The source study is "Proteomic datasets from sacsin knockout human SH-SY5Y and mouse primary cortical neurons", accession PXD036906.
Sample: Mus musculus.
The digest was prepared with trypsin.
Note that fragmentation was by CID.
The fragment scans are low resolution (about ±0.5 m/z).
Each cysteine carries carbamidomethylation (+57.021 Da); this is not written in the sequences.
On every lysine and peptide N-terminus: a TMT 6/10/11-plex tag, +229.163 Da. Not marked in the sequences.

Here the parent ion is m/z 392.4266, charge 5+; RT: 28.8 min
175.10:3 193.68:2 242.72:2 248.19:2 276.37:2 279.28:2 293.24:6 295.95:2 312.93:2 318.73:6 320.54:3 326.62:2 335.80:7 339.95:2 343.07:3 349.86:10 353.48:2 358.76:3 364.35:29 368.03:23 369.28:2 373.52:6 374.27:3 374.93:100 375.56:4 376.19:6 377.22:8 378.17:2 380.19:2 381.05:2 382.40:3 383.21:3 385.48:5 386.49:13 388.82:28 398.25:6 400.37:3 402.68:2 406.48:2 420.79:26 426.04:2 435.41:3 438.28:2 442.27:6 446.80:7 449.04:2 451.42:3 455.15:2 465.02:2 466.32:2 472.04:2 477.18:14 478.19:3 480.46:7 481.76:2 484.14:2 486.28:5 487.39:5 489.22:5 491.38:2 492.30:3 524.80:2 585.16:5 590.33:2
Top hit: RPIAQWHSLRPPDR
P(correct): 0.99
Molecular formula: C85[13C]4H141N28[15N]O21
Theoretical neutral mass: 1957.0961 Da
Error: +0.2 ppm
Explained intensity: 10%
Neutral mass: 1957.097 Da
Fragment ions:
175.10 3 y1+
193.68 2 ?
242.72 2 ?
248.19 2 ?
276.37 2 ?
279.28 2 ?
293.24 6 ?
295.95 2 ?
312.93 2 ?
318.73 6 ?
320.54 3 ?
326.62 2 ?
335.80 7 ?
339.95 2 ?
343.07 3 ?
349.86 10 ?
353.48 2 ?
358.76 3 ?
364.35 29 ?
368.03 23 ?
369.28 2 ?
373.52 6 ?
374.27 3 ?
374.93 100 ?
375.56 4 ?
376.19 6 ?
377.22 8 ?
378.17 2 ?
380.19 2 ?
381.05 2 ?
382.40 3 ?
383.21 3 ?
385.48 5 ?
386.49 13 b1+
388.82 28 ?
398.25 6 ?
400.37 3 ?
402.68 2 ?
406.48 2 ?
420.79 26 y7++
426.04 2 ?
435.41 3 ?
438.28 2 ?
442.27 6 ?
446.80 7 ?
449.04 2 ?
451.42 3 ?
455.15 2 ?
465.02 2 ?
466.32 2 ?
472.04 2 ?
477.18 14 ?
478.19 3 ?
480.46 7 ?
481.76 2 ?
484.14 2 ?
486.28 5 ?
487.39 5 ?
489.22 5 ?
491.38 2 ?
492.30 3 ?
524.80 2 ?
585.16 5 ?
590.33 2 ?